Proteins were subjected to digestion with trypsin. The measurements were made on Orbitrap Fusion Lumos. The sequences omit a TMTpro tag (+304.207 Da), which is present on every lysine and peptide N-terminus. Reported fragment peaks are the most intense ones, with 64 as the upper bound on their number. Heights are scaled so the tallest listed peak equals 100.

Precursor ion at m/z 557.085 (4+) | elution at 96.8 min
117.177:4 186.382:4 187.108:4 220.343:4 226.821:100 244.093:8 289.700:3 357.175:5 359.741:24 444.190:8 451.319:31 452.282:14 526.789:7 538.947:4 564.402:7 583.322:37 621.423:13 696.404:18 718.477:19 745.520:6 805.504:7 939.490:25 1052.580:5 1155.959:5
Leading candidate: FMLQDLLGVVSPGLK
Estimated probability: 0.99
Mods: only the fixed ones; Calculated mass: 2224.3150 Da; Matched intensity: 60%; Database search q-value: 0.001; Measured neutral mass: 2224.311 Da
Annotation:
583.32,b2
451.32,y1
939.49,b5
359.74,y4(2+)
718.48,y4
696.40,b3
452.28,b1
621.42,y3
244.09,internal QD
564.40,y2
805.50,y5
357.18,internal LQD
1052.58,b6
187.11,internal VS